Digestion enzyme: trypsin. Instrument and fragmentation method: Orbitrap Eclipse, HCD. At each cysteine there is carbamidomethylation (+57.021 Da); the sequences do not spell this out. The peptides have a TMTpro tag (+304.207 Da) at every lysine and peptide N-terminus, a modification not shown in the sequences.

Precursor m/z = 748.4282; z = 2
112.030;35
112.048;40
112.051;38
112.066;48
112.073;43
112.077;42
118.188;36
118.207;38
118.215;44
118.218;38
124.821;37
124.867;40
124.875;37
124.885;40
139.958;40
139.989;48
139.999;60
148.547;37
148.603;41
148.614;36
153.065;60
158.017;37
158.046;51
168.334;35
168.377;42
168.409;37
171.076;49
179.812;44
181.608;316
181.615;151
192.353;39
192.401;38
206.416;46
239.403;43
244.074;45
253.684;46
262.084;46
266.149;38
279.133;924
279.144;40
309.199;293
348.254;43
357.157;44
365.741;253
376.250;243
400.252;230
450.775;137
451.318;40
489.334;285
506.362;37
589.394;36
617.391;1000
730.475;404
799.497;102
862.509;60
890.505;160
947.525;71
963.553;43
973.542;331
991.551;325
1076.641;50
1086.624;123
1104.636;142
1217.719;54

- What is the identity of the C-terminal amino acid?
  Tyrosine, symbol Y.

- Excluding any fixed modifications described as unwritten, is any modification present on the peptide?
  Modifications to report: none.

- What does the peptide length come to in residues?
  10 amino acid residues.

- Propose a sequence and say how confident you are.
  ALQLCTLLPY
How sure: 99%

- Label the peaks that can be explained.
  244.074 CT-H2O internal | 262.084 CT internal | 279.133 y2+ | 348.254 a1+ | 376.250 b1+ | 489.334 b2+ | 589.394 a3+ | 617.391 b3+ | 730.475 b4+ | 862.509 a5+ | 890.505 b5+ | 963.553 a6+ | 973.542 b6-H2O+ | 991.551 b6+ | 1076.641 a7+ | 1086.624 b7-H2O+ | 1104.636 b7+ | 1217.719 b8+